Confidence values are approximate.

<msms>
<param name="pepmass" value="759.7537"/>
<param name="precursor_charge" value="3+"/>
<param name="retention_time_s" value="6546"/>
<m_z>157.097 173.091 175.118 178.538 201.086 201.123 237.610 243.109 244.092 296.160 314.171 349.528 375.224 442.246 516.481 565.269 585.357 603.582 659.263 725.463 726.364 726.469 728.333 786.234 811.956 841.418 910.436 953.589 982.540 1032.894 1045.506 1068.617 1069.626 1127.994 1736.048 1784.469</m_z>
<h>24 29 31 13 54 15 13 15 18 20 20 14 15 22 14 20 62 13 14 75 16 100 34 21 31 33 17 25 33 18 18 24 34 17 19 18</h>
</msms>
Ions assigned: 375.224: y3; 585.357: y5; 811.956: y15^2+; 982.540: y18^2+; 201.086: b2; 314.171: b3; 296.160: b3-H2O; 173.091: a2
Top candidate: EALVNQGDSLVDRPVVPLLDK
Confidence: highly likely, 90%
Also possible: none found
Modifications: none | Molecular formula: C100H169N27O33 | Theoretical neutral mass: 2276.2376 Da | Share of listed intensity explained: 27% | Bond coverage: 5 of 20 | Species: Sparus aurata | Measured neutral mass: 2276.239 Da

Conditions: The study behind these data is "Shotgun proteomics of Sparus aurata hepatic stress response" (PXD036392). The sample analysed here came from Sparus aurata. Recorded for this sample: material: liver; trial: net handling; time: 45 days. Cleaved with trypsin. The mass spectrometer used for acquisition was Q Exactive.